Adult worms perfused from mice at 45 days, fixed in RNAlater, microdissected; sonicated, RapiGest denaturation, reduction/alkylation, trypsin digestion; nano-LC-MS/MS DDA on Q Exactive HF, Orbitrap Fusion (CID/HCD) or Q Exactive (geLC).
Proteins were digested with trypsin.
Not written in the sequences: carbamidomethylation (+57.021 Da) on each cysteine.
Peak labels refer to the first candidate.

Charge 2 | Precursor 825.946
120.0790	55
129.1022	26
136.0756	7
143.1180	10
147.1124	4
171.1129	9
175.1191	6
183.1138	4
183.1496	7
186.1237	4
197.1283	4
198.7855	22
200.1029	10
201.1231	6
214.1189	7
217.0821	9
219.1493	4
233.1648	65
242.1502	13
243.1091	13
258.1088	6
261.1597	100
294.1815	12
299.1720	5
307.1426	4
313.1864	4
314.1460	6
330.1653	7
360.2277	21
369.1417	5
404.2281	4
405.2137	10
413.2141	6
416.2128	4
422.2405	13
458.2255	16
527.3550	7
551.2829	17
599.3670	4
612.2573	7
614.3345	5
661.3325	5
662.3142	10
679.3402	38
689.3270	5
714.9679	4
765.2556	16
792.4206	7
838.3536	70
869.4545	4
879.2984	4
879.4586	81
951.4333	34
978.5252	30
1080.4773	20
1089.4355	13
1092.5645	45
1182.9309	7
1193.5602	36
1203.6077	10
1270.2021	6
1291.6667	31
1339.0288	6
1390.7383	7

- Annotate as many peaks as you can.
  - y1 +K, 147.1124
- y2 +F, 294.1815
- y3 +Q, 422.2405
- y4 +E, 551.2829
- y5 +Q, 679.3402
- y6 +I, 792.4206
- y7 +S, 879.4586
- y8 +V, 978.5252
- y9 +N, 1092.5645
- y11 +AQ, 1291.6667
- y12 +V, 1390.7383
- b2 +LF, 261.1597
- b3 +V, 360.2277
- y1-18, 129.1022
- y3-18, 404.2281
- y3-17, 405.2137
- y5-18, 661.3325
- y5-17, 662.3142
- y10-17, 1203.6077
- a2, 233.1648
- int(VA-28), 143.1180
- int(VA), 171.1129
- int(SI-18), 183.1138
- int(NV-28), 186.1237
- int(AQ), 200.1029
- int(SI), 201.1231
- int(NV), 214.1189
- int(IQ), 242.1502
- int(QN), 243.1091
- int(QE), 258.1088
- int(VAQ), 299.1720
- int(AQN), 314.1460
- int(VAQN), 413.2141
- int(SIQE), 458.2255
- immonium F, 120.0790

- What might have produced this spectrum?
  LFVAQNVSIQEQFK
Est. probability: 99%

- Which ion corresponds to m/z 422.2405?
  The identity of the m/z 422.2405 peak is y3: the last 3 residues (QFK), charge 1+.

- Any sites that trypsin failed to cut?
  It has none.